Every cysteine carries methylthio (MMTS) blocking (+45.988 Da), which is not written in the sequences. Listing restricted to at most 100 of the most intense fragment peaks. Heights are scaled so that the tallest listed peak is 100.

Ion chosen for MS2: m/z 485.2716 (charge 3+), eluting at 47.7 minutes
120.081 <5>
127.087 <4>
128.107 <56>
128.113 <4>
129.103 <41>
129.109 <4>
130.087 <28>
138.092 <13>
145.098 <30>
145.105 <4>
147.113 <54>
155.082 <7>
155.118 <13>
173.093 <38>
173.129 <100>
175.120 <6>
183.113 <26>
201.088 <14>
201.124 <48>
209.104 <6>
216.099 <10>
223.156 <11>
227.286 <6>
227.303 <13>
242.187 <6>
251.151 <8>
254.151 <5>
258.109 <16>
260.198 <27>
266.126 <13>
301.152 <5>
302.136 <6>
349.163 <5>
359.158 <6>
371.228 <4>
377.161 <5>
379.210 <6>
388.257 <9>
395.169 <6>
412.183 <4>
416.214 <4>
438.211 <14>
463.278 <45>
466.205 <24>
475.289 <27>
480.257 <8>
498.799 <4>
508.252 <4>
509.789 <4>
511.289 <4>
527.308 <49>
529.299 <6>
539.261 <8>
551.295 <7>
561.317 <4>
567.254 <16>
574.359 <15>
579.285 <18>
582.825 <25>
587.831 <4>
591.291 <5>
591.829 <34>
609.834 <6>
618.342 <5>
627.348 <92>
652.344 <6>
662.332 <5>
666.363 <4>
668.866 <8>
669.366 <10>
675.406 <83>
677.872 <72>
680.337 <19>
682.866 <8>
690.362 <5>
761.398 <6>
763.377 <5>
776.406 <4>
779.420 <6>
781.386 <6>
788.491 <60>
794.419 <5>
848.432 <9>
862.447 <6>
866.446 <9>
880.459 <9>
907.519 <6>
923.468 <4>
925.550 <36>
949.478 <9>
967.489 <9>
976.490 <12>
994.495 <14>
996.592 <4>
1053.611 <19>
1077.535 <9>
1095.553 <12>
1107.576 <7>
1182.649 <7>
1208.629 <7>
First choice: VTAEGAHITVSQLK (prob. 0.99)
Formula: C63H108N18O21
Monoisotopic mass: 1452.7936 Da
Precursor error: -0.5 ppm
Explained intensity: 72%
Matched peaks: {"129.103": "y1-H2O", "130.087": "y1-NH3", "145.098": "internal TA-CO", "147.113": "y1", "155.082": "internal TA-H2O", "173.093": "internal TA", "173.129": "a2", "183.113": "b2-H2O", "201.088": "internal AE", "201.124": "b2", "209.104": "internal AH", "216.099": "internal SQ", "223.156": "internal HI-CO", "242.187": "y2-H2O", "251.151": "internal HI", "254.151": "b3-H2O", "258.109": "internal AEG", "260.198": "y2", "266.126": "internal GAH", "302.136": "internal TAE", "359.158": "internal TAEG", "371.228": "y3-NH3", "379.210": "internal GAHI", "388.257": "y3", "395.169": "internal EGAH", "416.214": "internal TVSQ", "463.278": "y8^2+", "475.289": "y4", "498.799": "y9^2+", "527.308": "y10^2+", "574.359": "y5", "582.825": "y11-H2O^2+", "591.829": "y11^2+", "618.342": "y12-H2O^2+", "627.348": "y12^2+", "668.866": "y13-H2O^2+", "669.366": "y13-H2O^2+ isotope", "675.406": "y6", "677.872": "y13^2+", "761.398": "b8-H2O", "788.491": "y7", "862.447": "b9-H2O", "880.459": "b9", "925.550": "y8", "996.592": "y9", "1053.611": "y10", "1182.649": "y11"}

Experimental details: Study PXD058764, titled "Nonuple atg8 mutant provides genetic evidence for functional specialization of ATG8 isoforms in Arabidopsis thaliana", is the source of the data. The material is from Arabidopsis thaliana. Conditions of this sample: strain: Col-0; material: seedlings, 7-day-old; extract: streptavidin pull-down of biotinylated proteins, on-bead trypsin digest. Digestion: trypsin. The fragmentation method was HCD, and the measurements were made on Orbitrap Exploris 480.